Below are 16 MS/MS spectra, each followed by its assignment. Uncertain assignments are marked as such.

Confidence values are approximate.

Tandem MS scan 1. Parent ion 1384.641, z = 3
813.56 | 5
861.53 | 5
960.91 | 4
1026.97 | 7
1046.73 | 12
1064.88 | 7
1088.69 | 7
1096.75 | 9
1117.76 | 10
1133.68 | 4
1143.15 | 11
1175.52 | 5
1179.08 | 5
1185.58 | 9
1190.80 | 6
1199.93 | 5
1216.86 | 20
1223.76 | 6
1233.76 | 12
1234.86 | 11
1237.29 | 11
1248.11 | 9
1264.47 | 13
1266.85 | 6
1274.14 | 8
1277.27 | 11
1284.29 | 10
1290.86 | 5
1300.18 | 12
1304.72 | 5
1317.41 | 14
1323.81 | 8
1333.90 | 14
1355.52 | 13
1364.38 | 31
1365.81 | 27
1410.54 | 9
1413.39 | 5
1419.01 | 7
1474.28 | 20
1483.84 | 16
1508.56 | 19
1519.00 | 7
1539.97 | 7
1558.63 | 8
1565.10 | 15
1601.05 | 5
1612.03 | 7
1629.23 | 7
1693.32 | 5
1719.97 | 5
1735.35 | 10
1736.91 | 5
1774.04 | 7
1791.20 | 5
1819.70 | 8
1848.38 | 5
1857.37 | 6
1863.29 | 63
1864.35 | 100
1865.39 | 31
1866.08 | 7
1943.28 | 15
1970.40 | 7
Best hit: unidentified

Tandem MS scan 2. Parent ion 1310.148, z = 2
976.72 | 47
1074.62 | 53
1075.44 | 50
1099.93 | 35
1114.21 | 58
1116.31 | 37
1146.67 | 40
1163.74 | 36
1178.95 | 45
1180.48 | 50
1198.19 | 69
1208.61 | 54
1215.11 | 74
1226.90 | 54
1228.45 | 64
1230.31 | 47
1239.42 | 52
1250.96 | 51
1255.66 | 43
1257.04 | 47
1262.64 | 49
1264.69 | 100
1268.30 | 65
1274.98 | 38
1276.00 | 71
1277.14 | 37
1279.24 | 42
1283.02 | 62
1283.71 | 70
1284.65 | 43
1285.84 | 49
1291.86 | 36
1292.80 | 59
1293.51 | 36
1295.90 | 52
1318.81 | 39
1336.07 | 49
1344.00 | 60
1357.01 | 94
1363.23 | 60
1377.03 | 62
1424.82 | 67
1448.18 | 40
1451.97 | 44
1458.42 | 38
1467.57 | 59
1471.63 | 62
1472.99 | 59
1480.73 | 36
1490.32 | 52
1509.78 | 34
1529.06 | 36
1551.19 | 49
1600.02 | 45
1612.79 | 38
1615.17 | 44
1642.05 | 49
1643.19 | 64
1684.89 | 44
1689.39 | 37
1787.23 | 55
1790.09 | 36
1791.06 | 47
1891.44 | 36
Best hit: unidentified

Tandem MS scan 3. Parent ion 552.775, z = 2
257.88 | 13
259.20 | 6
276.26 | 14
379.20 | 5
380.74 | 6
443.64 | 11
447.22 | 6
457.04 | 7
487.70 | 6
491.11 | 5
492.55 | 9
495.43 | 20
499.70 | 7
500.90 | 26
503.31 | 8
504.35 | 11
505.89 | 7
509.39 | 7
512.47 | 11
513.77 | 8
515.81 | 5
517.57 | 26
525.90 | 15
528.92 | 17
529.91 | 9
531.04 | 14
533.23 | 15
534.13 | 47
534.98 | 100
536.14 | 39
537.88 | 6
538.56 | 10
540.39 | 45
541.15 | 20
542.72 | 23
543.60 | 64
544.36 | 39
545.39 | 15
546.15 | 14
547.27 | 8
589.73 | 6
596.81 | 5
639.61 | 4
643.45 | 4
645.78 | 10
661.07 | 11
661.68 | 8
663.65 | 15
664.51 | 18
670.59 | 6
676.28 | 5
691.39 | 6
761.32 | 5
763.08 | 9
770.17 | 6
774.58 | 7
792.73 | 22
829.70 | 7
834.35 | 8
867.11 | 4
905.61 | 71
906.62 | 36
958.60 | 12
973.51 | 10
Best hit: AKLEEEEEK (probable)
Calculated mass: 1103.5346 Da
Protein match: Uncharacterized protein (SELMODRAFT_233415, D8S8T4)
What each peak is: {"276.26": "y2", "517.57": "y8++", "534.13": "y4", "543.60": "prec-H2O++", "663.65": "y5", "774.58": "y6-H2O", "829.70": "b7", "905.61": "y7", "906.62": "y7 13C", "958.60": "b8"}

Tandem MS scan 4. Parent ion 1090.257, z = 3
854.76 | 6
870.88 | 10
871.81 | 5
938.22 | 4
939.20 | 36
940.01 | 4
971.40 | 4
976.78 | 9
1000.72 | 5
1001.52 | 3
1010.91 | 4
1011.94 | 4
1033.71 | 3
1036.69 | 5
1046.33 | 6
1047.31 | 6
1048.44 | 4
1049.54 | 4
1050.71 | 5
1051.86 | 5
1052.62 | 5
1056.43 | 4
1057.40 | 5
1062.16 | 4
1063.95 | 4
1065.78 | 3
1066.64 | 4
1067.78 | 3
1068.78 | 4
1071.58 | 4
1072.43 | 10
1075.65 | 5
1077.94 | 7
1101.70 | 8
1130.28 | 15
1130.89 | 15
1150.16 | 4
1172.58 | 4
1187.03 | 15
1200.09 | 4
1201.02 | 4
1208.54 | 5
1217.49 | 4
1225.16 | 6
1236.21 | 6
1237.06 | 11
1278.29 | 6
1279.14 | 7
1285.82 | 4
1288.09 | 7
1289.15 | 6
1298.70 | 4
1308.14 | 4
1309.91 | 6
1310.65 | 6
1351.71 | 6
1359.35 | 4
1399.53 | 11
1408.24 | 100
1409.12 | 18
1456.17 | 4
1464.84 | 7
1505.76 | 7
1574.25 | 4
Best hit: [Acetyl]-AEVLPVFVLPSEHRPGQVNSTDGIPVIDLK (possible)
What each peak is: {"939.20": "y26+++", "976.78": "y27+++", "1072.43": "y20-H2O++", "1130.28": "y21++", "1187.03": "y22++", "1237.06": "b23++", "1408.24": "y26++"}

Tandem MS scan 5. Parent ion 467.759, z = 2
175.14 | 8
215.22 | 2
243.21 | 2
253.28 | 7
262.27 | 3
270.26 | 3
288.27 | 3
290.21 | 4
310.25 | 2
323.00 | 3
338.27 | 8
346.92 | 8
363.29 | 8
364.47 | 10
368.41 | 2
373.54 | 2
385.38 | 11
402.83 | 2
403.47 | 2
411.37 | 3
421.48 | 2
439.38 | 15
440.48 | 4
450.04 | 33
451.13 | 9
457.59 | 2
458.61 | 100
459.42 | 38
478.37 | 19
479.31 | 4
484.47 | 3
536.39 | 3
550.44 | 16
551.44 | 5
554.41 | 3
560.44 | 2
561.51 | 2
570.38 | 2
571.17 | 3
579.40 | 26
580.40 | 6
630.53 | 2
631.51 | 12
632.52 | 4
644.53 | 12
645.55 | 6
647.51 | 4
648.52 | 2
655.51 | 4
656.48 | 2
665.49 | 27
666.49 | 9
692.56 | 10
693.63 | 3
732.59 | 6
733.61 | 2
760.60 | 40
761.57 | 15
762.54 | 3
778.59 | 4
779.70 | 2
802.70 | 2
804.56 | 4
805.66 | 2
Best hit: IRDVFER (probable)
Calculated mass: 933.5032 Da
What each peak is: {"175.14": "y1", "253.28": "b2-NH3", "270.26": "b2", "385.38": "b3", "411.37": "y6++", "458.61": "prec-H2O++", "484.47": "b4", "550.44": "y4", "551.44": "y4 13C", "631.51": "b5", "632.52": "b5 13C", "647.51": "y5-H2O", "665.49": "y5", "666.49": "y5 13C", "760.60": "b6", "761.57": "b6 13C", "804.56": "y6-NH3", "805.66": "y6-NH3 13C"}

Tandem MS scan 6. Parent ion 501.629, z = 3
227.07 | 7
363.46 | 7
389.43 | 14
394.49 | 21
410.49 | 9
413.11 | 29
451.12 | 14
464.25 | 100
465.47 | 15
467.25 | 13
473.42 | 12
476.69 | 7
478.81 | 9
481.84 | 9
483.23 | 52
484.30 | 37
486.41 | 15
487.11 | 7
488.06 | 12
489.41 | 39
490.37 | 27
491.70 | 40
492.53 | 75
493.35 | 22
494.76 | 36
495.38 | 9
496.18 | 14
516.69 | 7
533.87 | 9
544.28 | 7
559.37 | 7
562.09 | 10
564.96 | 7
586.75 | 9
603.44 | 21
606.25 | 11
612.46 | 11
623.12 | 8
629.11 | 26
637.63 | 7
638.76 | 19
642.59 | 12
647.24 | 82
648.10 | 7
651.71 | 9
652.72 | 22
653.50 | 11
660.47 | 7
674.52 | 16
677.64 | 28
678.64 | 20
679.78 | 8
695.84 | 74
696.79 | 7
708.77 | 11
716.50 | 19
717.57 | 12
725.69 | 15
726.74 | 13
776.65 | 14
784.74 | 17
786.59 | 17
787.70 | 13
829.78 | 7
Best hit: LPNIVHILLDNNK (possible)
What each peak is: {"394.49": "b7++", "451.12": "b8++", "464.25": "y12+++", "564.96": "b10++", "603.44": "y5", "647.24": "y11++", "674.52": "b6", "695.84": "y12++", "716.50": "y6", "717.57": "y6 13C", "829.78": "y7"}

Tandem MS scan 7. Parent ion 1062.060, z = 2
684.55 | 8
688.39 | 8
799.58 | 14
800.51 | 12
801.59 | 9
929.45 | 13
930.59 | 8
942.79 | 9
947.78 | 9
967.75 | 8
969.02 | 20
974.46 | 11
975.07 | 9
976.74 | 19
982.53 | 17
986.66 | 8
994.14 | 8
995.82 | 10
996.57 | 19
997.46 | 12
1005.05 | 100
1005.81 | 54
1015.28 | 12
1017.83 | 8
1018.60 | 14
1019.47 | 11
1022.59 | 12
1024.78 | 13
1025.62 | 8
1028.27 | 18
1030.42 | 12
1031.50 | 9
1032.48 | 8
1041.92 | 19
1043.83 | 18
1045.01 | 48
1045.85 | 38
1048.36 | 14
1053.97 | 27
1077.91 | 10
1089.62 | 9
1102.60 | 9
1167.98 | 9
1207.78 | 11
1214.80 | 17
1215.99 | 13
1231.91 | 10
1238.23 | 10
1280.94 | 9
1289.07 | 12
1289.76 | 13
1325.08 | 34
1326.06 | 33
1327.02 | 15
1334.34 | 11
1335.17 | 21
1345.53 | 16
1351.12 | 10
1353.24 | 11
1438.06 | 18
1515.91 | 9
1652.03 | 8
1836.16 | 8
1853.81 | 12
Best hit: no confident match

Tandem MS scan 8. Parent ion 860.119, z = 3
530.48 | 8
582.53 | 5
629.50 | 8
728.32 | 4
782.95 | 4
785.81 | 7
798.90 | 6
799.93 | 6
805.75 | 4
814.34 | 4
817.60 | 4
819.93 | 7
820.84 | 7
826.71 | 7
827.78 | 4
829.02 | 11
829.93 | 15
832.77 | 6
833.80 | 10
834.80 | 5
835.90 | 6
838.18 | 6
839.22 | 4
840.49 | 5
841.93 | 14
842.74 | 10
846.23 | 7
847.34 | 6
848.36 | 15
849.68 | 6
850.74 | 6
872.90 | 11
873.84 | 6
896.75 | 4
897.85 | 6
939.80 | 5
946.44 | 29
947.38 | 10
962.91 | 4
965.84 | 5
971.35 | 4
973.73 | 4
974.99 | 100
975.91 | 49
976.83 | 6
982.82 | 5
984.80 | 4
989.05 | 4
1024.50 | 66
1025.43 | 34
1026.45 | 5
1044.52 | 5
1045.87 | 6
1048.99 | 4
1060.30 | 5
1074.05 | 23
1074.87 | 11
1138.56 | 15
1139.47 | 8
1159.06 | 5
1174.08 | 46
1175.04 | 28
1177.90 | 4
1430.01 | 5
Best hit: no reliable match

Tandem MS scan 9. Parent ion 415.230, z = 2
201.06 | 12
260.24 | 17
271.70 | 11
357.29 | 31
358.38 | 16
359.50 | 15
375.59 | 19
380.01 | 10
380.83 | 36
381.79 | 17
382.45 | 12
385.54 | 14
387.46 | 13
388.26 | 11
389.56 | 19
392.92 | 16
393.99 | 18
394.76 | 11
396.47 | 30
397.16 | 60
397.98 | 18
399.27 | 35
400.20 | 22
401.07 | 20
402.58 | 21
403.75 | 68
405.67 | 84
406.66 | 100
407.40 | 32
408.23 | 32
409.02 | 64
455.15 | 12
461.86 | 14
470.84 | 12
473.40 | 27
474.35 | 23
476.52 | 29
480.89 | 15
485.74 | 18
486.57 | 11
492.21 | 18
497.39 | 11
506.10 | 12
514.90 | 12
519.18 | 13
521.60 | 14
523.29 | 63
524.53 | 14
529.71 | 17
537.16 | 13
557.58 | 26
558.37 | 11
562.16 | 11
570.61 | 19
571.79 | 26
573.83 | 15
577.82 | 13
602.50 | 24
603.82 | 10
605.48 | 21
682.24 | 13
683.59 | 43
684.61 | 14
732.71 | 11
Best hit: GRPSGDIK (possible)
What each peak is: {"260.24": "y2", "406.66": "prec-H2O++", "455.15": "b5", "519.18": "y5"}

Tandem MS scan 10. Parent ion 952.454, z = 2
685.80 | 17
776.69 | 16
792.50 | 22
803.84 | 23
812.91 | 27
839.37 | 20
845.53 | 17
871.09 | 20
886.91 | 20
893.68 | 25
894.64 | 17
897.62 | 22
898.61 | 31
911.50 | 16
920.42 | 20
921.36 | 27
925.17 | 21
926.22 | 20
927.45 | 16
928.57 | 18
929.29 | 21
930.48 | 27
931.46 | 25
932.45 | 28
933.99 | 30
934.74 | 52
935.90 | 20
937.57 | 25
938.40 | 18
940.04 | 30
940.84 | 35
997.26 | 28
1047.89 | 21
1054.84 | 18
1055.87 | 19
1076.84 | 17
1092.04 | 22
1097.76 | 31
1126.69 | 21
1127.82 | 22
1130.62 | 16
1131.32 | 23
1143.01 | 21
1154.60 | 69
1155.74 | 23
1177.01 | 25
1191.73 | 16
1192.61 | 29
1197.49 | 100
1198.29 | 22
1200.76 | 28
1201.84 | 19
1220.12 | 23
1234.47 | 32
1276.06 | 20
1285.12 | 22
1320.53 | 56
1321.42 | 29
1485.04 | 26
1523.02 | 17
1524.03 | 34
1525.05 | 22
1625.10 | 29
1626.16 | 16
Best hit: no peptide assigned

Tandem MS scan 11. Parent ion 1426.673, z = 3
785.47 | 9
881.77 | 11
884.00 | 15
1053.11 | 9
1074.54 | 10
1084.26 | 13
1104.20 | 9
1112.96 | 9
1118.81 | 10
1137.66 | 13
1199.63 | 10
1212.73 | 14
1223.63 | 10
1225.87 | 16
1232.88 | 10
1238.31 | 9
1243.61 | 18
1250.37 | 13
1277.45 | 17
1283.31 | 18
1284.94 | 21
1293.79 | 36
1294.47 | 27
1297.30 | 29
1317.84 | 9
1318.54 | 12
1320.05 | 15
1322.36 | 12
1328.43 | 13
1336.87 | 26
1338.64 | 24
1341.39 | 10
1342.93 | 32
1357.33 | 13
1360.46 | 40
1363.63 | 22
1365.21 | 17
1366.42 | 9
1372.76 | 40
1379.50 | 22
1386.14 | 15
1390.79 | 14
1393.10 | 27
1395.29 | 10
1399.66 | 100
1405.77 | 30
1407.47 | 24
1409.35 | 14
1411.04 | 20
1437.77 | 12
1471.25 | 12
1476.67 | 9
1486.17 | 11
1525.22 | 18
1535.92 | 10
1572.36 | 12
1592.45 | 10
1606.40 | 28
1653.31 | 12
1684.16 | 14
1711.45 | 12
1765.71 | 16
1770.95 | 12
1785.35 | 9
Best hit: none found

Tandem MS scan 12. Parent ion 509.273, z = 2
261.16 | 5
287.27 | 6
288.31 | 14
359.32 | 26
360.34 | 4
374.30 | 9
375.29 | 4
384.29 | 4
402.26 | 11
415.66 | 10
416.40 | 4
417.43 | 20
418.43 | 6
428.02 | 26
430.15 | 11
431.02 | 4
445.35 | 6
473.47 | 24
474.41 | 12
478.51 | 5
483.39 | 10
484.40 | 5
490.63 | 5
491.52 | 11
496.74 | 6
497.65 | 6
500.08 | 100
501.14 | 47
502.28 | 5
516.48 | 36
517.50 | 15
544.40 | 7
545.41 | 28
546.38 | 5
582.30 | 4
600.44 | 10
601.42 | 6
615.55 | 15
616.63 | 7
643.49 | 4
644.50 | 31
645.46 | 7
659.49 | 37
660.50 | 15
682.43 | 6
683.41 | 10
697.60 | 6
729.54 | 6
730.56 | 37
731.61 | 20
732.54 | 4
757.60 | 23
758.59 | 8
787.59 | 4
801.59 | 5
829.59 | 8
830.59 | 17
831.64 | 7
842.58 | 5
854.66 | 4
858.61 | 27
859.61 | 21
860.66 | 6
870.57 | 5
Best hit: YPIVADPSR (likely); or ASGADVVELR as its M+1 isotope (unlikely)
The fragments do not clearly separate these candidates.
What each peak is, taking the likeliest candidate: {"359.32": "y3", "360.34": "y3 13C", "374.30": "b3", "428.02": "y8++", "473.47": "b4", "474.41": "y4", "500.08": "prec-H2O++", "544.40": "b5", "545.41": "y5", "546.38": "y5 13C", "644.50": "y6", "645.46": "y6 13C", "659.49": "b6", "660.50": "b6 13C", "757.60": "y7", "758.59": "y7 13C", "854.66": "y8"}

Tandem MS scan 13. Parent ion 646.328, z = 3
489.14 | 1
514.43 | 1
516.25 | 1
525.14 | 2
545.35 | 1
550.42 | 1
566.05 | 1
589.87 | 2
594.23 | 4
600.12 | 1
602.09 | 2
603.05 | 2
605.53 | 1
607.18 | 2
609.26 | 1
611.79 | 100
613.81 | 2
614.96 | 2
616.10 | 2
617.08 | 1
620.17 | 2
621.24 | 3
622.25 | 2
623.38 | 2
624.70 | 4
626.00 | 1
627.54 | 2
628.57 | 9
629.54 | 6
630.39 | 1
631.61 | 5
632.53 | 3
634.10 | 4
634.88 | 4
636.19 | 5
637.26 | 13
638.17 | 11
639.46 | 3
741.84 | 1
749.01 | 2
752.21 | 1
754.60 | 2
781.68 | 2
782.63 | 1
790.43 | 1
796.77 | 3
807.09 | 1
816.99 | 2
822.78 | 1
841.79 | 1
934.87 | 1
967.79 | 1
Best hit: unknown

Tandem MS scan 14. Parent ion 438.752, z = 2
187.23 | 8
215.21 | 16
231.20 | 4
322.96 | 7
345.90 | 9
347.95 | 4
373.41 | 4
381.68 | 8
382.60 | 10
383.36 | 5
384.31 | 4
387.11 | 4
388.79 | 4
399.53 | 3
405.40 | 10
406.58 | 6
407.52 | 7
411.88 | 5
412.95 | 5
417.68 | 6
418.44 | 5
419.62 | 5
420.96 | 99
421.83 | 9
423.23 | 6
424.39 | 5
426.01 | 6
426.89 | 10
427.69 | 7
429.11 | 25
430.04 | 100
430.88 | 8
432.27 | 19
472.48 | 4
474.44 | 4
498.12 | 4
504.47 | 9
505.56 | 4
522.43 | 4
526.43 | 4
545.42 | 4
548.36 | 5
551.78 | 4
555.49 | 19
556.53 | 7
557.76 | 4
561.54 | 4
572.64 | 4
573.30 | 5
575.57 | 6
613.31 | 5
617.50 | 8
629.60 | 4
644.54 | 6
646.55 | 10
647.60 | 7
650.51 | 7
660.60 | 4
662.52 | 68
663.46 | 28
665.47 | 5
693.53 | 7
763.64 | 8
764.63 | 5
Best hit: ITSAVVMR (possible)
What each peak is: {"215.21": "b2", "373.41": "b4", "382.60": "y7++", "405.40": "y3", "430.04": "prec-H2O++", "472.48": "b5", "504.47": "y4", "505.56": "y4 13C", "575.57": "y5", "644.54": "y6-H2O", "662.52": "y6", "663.46": "y6 13C", "763.64": "y7"}

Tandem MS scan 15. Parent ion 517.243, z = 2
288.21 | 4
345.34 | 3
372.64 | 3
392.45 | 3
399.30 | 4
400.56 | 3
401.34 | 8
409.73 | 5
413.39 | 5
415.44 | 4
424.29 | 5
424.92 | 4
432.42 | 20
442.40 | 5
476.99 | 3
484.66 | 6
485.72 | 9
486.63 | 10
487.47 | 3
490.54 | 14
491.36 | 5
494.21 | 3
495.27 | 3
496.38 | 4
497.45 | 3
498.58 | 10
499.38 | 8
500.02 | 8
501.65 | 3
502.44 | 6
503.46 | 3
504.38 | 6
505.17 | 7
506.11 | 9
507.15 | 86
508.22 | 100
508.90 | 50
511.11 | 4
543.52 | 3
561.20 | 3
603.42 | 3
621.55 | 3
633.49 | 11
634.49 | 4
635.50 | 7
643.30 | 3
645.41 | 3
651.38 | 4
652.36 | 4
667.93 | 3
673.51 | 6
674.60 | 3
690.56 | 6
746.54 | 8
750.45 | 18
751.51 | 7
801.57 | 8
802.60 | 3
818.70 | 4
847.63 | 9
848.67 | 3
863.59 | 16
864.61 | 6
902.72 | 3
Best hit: GLLDDEESR (unlikely)
What each peak is: {"399.30": "b4", "432.42": "y7++", "496.38": "b5-H2O", "502.44": "y4-H2O", "508.22": "prec-H2O++", "635.50": "y5", "750.45": "y6", "751.51": "y6 13C", "863.59": "y7", "864.61": "y7 13C"}

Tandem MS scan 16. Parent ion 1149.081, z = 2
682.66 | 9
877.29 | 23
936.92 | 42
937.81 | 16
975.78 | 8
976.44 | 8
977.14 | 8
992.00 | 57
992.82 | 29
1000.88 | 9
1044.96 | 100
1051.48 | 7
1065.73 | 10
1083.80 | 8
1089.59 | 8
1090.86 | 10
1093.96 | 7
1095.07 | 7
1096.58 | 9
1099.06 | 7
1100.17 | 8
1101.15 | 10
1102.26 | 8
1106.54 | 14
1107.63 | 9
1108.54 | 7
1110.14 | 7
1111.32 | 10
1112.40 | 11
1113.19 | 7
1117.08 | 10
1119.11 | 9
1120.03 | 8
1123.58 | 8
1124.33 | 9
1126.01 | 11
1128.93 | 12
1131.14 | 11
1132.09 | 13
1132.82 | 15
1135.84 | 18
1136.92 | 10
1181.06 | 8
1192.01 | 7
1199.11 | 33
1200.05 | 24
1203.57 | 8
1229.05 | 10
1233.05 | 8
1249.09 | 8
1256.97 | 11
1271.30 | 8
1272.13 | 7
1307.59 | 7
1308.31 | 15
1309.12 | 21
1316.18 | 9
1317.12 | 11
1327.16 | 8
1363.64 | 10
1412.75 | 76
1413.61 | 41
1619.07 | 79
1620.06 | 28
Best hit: unassigned

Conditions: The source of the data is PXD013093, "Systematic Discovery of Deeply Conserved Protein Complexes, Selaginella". The material is from Selaginella moellendorffii. Digested with trypsin. For these measurements the instrument was Orbitrap Fusion Lumos. MS2 resolution: low (0.5 m/z tolerance).